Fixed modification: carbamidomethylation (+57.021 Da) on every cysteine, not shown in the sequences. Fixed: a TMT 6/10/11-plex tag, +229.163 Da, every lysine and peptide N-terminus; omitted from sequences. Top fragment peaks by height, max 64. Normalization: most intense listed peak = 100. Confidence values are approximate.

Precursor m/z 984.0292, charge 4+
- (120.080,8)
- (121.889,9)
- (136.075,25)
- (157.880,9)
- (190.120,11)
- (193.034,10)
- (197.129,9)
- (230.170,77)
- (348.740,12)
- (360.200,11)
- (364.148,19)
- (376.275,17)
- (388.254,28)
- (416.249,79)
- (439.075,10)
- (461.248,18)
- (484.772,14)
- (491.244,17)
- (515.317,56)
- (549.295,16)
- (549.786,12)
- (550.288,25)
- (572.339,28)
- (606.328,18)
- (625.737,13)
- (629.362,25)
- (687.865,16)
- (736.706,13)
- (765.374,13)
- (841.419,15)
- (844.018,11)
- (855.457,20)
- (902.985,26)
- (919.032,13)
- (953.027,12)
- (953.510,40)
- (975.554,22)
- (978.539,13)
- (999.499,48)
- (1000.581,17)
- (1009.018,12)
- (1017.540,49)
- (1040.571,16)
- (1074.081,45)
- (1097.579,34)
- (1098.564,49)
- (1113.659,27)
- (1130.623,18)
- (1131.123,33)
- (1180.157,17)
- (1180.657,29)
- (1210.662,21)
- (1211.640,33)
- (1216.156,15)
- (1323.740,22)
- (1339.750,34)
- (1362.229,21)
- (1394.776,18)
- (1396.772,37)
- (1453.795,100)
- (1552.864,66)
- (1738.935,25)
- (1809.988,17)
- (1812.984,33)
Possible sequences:
#1 GLDYYTGVIYEAVLLQTPVRPGEEPLGVGSVAAGGR, 0.90
PTMs: only the fixed ones | Molecular formula: C175[13C]4H283N44[15N]O54 | Theoretical neutral mass: 3932.0887 Da | Bonds covered: 11 of 35 | Source protein: Histidine--tRNA ligase, cytoplasmic (HARS1, A0ABI8AAL7) | Residues whose order the peaks leave open: G1-D3, Y4-G7, Y10-A12, P18-A32, A33-R36
Assignments:
- 136.075: Y immonium
- 230.170: tag ion
- 360.200: y4
- 364.148: YEA internal
- 855.457: y33++++
- 902.985: y19++
- 953.510: y20++
- 999.499: b7
- 1009.018: y21-NH3++
- 1017.540: y21++
- 1074.081: y22++
- 1098.564: b8
- 1130.623: y23++
- 1131.123: y23++ isotope
- 1180.157: y24++
- 1180.657: y24++ isotope
- 1211.640: b9

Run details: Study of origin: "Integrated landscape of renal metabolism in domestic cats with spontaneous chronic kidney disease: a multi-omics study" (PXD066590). The sample derives from Felis catus. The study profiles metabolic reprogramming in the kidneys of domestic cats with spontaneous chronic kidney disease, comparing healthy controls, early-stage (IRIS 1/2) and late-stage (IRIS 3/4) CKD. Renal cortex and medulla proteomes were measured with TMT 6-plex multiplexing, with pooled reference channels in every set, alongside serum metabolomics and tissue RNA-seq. The sample: material: kidney medulla. Proteins were cut into peptides with trypsin. Source instrument: Orbitrap Fusion Lumos.